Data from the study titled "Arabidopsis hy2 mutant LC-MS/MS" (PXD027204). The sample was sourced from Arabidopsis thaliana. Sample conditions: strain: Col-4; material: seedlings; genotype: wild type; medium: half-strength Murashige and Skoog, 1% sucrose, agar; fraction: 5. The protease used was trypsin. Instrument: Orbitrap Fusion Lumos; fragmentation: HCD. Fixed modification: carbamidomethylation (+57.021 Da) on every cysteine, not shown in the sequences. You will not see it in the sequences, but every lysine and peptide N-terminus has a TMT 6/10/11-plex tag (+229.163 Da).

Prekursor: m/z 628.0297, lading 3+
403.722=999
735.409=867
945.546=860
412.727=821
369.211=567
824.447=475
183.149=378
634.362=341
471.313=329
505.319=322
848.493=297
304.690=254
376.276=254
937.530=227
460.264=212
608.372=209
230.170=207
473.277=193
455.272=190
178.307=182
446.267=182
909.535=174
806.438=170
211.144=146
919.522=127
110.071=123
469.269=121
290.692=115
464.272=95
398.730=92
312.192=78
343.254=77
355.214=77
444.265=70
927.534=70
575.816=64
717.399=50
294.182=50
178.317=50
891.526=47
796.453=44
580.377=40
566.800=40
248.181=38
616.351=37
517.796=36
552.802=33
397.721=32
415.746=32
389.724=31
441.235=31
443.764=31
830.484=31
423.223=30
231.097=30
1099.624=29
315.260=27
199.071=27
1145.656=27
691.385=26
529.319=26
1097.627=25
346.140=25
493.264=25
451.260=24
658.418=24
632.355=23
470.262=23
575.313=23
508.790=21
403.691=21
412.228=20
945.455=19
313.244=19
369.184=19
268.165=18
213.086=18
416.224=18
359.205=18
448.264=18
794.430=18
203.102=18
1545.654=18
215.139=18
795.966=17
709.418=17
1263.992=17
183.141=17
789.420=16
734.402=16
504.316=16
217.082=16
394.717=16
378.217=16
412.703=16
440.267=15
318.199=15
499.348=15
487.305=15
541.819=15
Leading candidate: IQHESIPLTEEK [0.99]
Chemical formula: C78[13C]8H142N18[15N]2O26
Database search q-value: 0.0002
Measured neutral mass: 1881.067 Da
Peak labels:
403.722,b5-H2O²⁺
735.409,y4
945.546,y6
412.727,b5²⁺
369.211,b4²⁺
824.447,b5
183.149,internal IP-CO
634.362,y3
471.313,b2
505.319,y2
848.493,y5
304.690,b3²⁺
376.276,y1
937.530,b6
460.264,b6-H2O²⁺
608.372,b3
230.170,cleaved tag
473.277,y6²⁺
909.535,a6
806.438,b5-H2O
211.144,internal IP
919.522,b6-H2O
110.071,Imm-H
469.269,b6²⁺
464.272,y6-H2O²⁺
312.192,internal PLT
343.254,b1
927.534,y6-H2O
717.399,y4-H2O
294.182,internal PLT-H2O
796.453,a5
580.377,a3
616.351,y3-H2O
517.796,b7²⁺
415.746,y5-H2O²⁺
441.235,internal PLTE
830.484,y5-H2O
231.097,internal TE
315.260,a1
199.071,internal ES-H2O
1145.656,y8
508.790,b7-H2O²⁺
213.086,internal TE-H2O
359.205,y4-H2O²⁺
203.102,internal TE-CO
215.139,internal LT
217.082,internal ES
487.305,y2-H2O